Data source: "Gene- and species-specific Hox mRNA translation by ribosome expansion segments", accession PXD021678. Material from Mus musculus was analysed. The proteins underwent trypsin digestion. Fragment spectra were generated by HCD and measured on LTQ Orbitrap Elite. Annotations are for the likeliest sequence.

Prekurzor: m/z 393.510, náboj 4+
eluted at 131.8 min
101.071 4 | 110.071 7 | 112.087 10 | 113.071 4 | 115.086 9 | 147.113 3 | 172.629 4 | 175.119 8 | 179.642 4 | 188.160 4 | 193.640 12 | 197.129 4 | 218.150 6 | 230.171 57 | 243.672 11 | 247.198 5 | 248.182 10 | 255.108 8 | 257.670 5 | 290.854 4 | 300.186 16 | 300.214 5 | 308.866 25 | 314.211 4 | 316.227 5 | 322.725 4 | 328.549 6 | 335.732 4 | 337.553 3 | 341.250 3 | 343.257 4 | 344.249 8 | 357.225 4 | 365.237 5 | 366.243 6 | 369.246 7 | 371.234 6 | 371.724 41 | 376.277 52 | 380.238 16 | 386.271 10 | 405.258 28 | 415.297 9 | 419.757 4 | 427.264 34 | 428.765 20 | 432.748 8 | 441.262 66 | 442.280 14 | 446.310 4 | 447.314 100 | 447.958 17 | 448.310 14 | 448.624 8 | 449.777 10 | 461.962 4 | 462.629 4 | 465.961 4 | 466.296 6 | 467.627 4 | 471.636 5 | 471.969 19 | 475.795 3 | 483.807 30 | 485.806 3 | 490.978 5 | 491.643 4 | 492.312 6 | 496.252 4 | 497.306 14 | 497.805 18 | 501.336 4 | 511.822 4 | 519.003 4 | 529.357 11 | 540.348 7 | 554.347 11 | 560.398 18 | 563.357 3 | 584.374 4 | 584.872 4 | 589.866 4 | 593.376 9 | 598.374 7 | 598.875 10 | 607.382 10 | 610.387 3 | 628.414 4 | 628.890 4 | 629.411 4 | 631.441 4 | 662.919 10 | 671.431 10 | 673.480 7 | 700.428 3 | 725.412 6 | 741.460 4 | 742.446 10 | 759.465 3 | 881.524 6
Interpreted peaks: y1 (376.277) | y2 (447.314) | y3 (560.398) | y4 (673.480) | y5++ (415.297) | y7++ (529.357) | y8++ (593.376) | b1 (386.271) | b1++ (193.640) | b2++ (257.670) | b3++ (314.211) | b4 (742.446) | b4++ (371.724) | b5++ (449.777) | b5+++ (300.186) | b8++ (598.374) | y8-H2O++ (584.374) | y8-NH3++ (584.872) | b2-NH3 (497.306) | b3-NH3 (610.387) | b4-NH3 (725.412) | b5-NH3 (881.524) | b5-NH3++ (441.262) | b6-NH3++ (497.805) | b7-NH3++ (554.347) | b8-NH3++ (589.866) | imm. Q (101.071) | imm. R-NH3 (112.087) | tag ion (230.171) | b8++ isotope (598.875)
Match: (+229.16)-RQLDRIIAK(+229.16) (99%)
PTMs: a TMT 6/10/11-plex tag on the N-terminus and a TMT 6/10/11-plex tag on K9
Calculated mass: 1570.0084 Da
Backbone bonds with an ion: 8 of 8
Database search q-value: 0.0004
Protein's organism: Mus musculus
Order not fixed by the main ion series: none